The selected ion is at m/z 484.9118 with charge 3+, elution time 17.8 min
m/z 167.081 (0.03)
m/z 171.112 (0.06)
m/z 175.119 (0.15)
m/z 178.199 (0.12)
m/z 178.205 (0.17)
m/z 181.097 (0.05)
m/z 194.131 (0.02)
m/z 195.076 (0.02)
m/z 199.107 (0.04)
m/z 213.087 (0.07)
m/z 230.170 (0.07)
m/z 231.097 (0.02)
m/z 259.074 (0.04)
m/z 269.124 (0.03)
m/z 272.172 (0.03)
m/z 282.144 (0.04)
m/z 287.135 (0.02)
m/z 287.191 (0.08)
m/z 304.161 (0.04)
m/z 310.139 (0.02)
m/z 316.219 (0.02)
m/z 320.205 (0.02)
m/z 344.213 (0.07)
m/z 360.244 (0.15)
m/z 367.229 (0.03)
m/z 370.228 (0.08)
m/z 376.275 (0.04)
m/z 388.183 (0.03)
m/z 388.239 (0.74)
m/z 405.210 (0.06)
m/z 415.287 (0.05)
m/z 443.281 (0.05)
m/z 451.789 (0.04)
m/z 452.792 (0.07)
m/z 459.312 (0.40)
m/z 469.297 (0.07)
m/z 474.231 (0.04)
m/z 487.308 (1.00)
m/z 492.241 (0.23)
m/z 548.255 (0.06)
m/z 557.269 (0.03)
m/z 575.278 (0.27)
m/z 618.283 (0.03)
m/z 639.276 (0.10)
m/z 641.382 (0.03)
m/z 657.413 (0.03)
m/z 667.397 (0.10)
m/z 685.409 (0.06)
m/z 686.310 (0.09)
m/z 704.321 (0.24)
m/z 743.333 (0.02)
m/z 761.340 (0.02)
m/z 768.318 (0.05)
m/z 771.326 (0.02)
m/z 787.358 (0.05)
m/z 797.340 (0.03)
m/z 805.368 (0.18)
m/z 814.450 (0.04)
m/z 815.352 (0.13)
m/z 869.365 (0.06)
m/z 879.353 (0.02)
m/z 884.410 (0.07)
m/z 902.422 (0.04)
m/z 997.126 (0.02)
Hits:
  [+229.1629]-GTVPTEM[+15.9949]STER, near certain
Monoisotopic mass: 1451.7129 Da | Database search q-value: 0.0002
Annotated peaks:
| m/z | ion |
|---|---|
| 171.11 | internal PT-28 |
| 175.12 | y1 |
| 181.10 | internal PT-18 |
| 199.11 | internal PT |
| 213.09 | internal TE-18 |
| 230.17 | whole tag |
| 231.10 | internal TE |
| 287.14 | y2-17 |
| 287.19 | b1 |
| 304.16 | y2 |
| 360.24 | a2 |
| 370.23 | b2-18 |
| 388.18 | y3-17 |
| 388.24 | b2 |
| 405.21 | y3 |
| 459.31 | a3 |
| 469.30 | b3-18 |
| 474.23 | y4-18 |
| 487.31 | b3 |
| 492.24 | y4 |
| 575.28 | y5-64 |
| 639.28 | y5 |
| 657.41 | a5 |
| 667.40 | b5-18 |
| 685.41 | b5 |
| 704.32 | y6-64 |
| 768.32 | y6 |
| 805.37 | y7-64 |
| 814.45 | b6 |
| 869.37 | y7 |
| 902.42 | y8-64 |

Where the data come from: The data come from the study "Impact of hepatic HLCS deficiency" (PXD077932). Taxonomy: Mus musculus. Experimental condition: run type: fraction series; material: liver; genotype: Hlcs floxed; time: 24 h fasted; tmt mix: eGFP-injected control and iCre-injected Hlcs liver knockout; fraction: 2. The proteins underwent trypsin digestion. Spectra were recorded on Orbitrap Fusion Lumos using HCD fragmentation.